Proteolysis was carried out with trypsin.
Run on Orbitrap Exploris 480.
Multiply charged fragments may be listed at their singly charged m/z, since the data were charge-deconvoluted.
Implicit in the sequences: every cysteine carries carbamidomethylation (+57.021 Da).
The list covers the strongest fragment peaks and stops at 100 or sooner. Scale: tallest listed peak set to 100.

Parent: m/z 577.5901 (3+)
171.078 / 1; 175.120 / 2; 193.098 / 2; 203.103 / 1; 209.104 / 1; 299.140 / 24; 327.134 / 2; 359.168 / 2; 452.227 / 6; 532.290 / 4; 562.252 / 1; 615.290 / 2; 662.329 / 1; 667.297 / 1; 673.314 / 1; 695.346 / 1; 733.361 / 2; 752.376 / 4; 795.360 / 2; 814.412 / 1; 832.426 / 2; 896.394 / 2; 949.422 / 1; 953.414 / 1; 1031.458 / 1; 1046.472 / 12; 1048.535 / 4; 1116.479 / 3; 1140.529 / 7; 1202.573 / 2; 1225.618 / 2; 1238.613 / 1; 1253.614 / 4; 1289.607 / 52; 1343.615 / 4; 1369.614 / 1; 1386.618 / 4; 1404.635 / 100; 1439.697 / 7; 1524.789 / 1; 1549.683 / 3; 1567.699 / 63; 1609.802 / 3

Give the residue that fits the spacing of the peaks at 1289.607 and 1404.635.
The observed gap, 115.028, agrees with the residue mass of aspartate (D), 115.027.

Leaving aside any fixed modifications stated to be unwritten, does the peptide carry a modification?
No modification to report.

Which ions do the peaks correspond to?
{"y1": 175.120, "a2": 299.140, "b2": 327.134, "internal-DSR": 359.168, "y4": 452.227, "y5": 615.290, "b8": 896.394, "y9": 949.422, "y10": 1046.472, "b10": 1116.479, "y11": 1202.573, "y12": 1289.607, "y13-H2O": 1386.618, "y13": 1404.635, "y14-H2O": 1549.683, "y14": 1567.699}

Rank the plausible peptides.
  YYDSRPGGYGYGYGR: 98%

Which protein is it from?
RNA-binding protein 3 (RBM3, P98179), residues 117 to 131.

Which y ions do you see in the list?
y1, y4, y5, y9, y10, y11, y12, y13 and y14.

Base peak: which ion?
m/z 1404.635: y13, the last 13 residues (DSRPGGYGYGYGR), charge 1+.

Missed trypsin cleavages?
No missed cleavages.